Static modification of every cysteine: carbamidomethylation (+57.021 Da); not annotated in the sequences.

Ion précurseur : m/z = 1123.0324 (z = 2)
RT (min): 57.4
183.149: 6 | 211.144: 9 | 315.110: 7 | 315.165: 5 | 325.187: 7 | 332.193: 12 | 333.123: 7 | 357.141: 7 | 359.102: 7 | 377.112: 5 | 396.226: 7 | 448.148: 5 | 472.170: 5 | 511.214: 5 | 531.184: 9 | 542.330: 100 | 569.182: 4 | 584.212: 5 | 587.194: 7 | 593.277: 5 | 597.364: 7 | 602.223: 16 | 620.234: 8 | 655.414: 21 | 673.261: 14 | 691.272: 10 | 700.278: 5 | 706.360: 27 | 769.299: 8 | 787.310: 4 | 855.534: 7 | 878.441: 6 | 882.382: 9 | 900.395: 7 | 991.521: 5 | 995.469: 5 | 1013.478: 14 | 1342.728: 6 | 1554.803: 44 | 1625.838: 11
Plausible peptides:
  DTCATAAPDGSDDLSIIPINAK - 0.90
Mods: only the fixed ones | Calculated monoisotopic mass: 2244.0580 Da | Matched intensity: 74% | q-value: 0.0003 | Protein match: Aspartyl protease AED3 (AED3, O04496) | Residues: 26-47 | Precursor neutral mass: 2244.050 Da
What each peak is: 183.149 internal IP-CO; 211.144 internal IP; 315.110 internal TCA-H2O; 315.165 y3-NH3+; 325.187 internal PIN; 332.193 y3+; 333.123 internal TCA; 357.141 internal PDGS; 359.102 b3-H2O+; 377.112 b3+; 396.226 internal PINA; 448.148 b4+; 472.170 internal PDGSD; 531.184 b5-H2O+; 542.330 y5+; 587.194 internal PDGSDD; 602.223 b6-H2O+; 620.234 b6+; 655.414 y6+; 673.261 b7-H2O+; 691.272 b7+; 855.534 y8+; 1342.728 y13+; 1554.803 y15+; 1625.838 y16+

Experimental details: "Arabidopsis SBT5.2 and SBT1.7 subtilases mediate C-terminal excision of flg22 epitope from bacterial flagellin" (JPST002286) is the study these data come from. Experimental condition: organism: Arabidopsis thaliana; strain: Columbia; material: leaf apoplastic fluid; genotype: wild type; extract: Lys-C/trypsin digest. Proteins were digested with trypsin. Instrument used: Q Exactive. Fragmentation used: HCD.